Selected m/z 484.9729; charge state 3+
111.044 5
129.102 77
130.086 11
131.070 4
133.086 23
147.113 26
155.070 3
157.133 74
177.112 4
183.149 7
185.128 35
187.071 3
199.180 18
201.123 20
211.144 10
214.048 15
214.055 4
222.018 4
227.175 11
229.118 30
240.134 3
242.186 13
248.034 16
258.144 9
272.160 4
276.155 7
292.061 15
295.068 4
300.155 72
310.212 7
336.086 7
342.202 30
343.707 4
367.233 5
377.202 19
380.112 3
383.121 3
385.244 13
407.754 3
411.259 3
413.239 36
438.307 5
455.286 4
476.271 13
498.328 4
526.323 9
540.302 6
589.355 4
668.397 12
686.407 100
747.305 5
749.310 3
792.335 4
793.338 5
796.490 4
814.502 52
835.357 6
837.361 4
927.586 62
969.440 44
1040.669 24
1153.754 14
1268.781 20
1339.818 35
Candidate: LADLIIKPIVTEK, probability 99%
Calculated mass: 1451.8963 Da | Mass error: +0.4 ppm | Explained intensity: 83% | Cleavages seen: 12 of 12 | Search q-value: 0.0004 | Taxon: Synechocystis sp. | Order not fixed by the main ion series: none
Fragment matches: 147.113: y1 | 276.155: y2 | 377.202: y3 | 476.271: y4 | 589.355: y5 | 686.407: y6 | 343.707: y6(2+) | 814.502: y7 | 407.754: y7(2+) | 927.586: y8 | 1040.669: y9 | 1153.754: y10 | 1268.781: y11 | 1339.818: y12 | 185.128: b2 | 300.155: b3 | 413.239: b4 | 526.323: b5 | 129.102: y1-18 | 130.086: y1-17 | 258.144: y2-18 | 668.397: y6-18 | 796.490: y7-18 | 157.133: a2 | 272.160: a3 | 385.244: a4 | 498.328: a5 | 183.149: internal PI-28 | 187.071: internal AD | 199.180: internal LI-28 | 201.123: internal VT | 211.144: internal PI | 227.175: internal LI | 229.118: internal DL | 242.186: internal IK | 310.212: internal PIV | 342.202: internal DLI | 411.259: internal PIVT | 438.307: internal KPIV | 455.286: internal DLII | 540.302: internal PIVTE

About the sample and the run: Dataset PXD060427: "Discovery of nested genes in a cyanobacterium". In terms of species, the sample is from Synechocystis sp. PCC 6803. Digestion of the proteins employed trypsin. For these measurements the instrument was Q Exactive HF. Fragments with a clear isotope pattern were recalculated as singly charged ions.